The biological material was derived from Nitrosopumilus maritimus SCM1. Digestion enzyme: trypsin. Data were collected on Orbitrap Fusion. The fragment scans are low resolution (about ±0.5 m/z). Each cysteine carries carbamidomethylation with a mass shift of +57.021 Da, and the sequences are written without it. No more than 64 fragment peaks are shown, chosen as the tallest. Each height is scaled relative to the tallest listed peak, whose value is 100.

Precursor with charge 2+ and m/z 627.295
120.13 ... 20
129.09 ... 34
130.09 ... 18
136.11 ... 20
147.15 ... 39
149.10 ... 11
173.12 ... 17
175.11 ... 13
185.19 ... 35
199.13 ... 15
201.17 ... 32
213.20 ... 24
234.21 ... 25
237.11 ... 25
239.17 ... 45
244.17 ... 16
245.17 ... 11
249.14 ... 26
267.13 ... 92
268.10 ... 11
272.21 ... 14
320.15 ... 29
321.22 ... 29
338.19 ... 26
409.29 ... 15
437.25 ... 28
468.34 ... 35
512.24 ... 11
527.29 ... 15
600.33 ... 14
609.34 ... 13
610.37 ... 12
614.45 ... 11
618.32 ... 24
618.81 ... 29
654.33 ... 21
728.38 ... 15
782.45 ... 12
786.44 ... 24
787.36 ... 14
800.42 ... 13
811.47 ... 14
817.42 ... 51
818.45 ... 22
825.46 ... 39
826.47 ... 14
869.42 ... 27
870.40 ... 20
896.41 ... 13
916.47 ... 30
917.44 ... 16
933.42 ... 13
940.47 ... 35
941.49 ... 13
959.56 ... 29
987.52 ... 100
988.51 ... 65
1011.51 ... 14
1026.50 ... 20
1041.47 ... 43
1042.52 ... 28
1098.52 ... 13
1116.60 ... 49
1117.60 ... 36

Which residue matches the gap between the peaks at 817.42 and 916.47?
Here the gap is 99.05, a match for valine (V) with its residue mass of 99.07.

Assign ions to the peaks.
120.13,immonium F
129.09,y1-H2O
136.11,immonium Y
147.15,y1
234.21,y2
239.17,a2
249.14,b2-H2O
267.13,b2
320.15,b3-H2O
321.22,y3
338.19,b3
409.29,a4 or y7^2
437.25,b4
468.34,y4
600.33,b5
618.32,parent-H2O^2
654.33,y6
786.44,b7
787.36,b7+i
800.42,y7-NH3
817.42,y7
818.45,y7+i
916.47,y8
917.44,y8+i
933.42,b8
987.52,y9
988.51,y9+i
1098.52,y10-H2O
1116.60,y10
1117.60,y10+i

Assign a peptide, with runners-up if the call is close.
HEAVYGEFSSK
Match probability: 99%

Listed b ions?
b2, b3, b4, b5, b7 and b8.